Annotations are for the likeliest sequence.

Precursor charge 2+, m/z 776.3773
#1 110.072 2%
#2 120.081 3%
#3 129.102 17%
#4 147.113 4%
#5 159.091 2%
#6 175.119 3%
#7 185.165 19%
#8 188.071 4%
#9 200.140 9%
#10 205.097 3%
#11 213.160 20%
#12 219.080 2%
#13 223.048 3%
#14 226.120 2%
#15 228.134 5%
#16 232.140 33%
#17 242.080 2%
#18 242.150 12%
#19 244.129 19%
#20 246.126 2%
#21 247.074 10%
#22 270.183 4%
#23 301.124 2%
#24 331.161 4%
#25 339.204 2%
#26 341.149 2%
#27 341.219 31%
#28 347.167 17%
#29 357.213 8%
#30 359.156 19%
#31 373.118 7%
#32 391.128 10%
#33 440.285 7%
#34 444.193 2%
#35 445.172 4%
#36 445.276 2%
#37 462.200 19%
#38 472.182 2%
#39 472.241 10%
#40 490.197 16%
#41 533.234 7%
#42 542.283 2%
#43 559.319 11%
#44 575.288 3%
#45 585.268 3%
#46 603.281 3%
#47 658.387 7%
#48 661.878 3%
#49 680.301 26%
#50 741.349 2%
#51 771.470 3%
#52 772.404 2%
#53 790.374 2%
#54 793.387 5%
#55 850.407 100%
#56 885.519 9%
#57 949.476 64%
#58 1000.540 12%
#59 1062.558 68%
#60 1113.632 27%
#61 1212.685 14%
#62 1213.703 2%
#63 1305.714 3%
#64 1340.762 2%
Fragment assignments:
850.41 y8
1062.56 y10
949.48 y9
232.14 y2
680.30 y6
213.16 int(VL)
185.17 int(VL-CO)
462.20 y4
244.13 int(SGV)
359.16 int(DSGV)
347.17 y3
490.20 b5
247.07 b2
391.13 b4
357.21 int(SGVL)
373.12 b4-H2O
533.23 y5
793.39 y7
270.18 int(GVL)
445.17 y4-NH3
120.08 immonium F
603.28 b6
175.12 y1
575.29 a6
585.27 b6-H2O
219.08 a2
472.18 b5-H2O
226.12 int(SGV-H2O)
Candidates:
#1 MDSGVLVGIFADDGR: almost certain, 99%
PTMs: none
Monoisotopic mass: 1550.7399 Da
Error: +0.1 ppm
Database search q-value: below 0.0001
Protein's organism: Nitrososphaera viennensis
Precursor neutral mass: 1550.740 Da

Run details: The specimen is from Nitrososphaera viennensis EN76. Sample conditions: strain: EN76; material: cells; treatment: copper limitation (TETA chelator); time: 13 days; extract: TRIzol protein extract. Digestion was done with trypsin. The mass spectrometer was Q Exactive Plus. Note that fragments of known charge are reported as if singly charged.